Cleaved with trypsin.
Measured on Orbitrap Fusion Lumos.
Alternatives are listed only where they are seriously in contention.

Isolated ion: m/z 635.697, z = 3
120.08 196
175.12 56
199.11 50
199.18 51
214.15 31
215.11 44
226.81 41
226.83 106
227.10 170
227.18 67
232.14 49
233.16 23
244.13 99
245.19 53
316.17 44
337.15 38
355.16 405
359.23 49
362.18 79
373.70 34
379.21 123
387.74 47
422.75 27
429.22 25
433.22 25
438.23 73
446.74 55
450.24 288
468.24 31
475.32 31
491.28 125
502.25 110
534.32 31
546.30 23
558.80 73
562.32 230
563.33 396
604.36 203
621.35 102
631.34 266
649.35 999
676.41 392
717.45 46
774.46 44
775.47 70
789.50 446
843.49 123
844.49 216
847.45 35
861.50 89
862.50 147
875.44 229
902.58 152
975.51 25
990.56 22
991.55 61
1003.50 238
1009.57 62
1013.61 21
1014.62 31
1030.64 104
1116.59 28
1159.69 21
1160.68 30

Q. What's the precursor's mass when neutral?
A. 1904.069 Da, found by subtracting 1.00728 from the m/z and multiplying the difference by 3.

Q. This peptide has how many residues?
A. Peptide length = 15 residues.

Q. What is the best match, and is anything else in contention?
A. [TMTpro]-GEASPEQILLLAFGR
P(correct): 99%

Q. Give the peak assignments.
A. imm(F) (120.08), y1 (175.12), int PE-CO (199.11), int IL-CO (199.18), y2-NH3 (215.11), int PE (227.10), int IL (227.18), y2 (232.14), int PEQ-H2O (337.15), int PEQ (355.16), y3-NH3 (362.18), y3 (379.21), y4-NH3 (433.22), y4 (450.24), int PEQI (468.24), b2 (491.28), a3 (534.32), y5-NH3 (546.30), b3 (562.32), y5 (563.33), a4 (621.35), b4-H2O (631.34), b4 (649.35), y6 (676.41), y7 (789.50), a6 (847.45), b6 (875.44), y8 (902.58), a7 (975.51), b7 (1003.50), y9-NH3 (1013.61), y9 (1030.64), b8 (1116.59), y10 (1159.69), y10 isotope (1160.68)

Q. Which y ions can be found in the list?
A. y1, y2, y3, y4, y5, y6, y7, y8, y9 and y10.

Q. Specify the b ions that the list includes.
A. b2, b3, b4, b6, b7 and b8.

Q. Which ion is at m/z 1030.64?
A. It is y9 at m/z 1030.64: the last 9 residues (QILLLAFGR), charge 1+.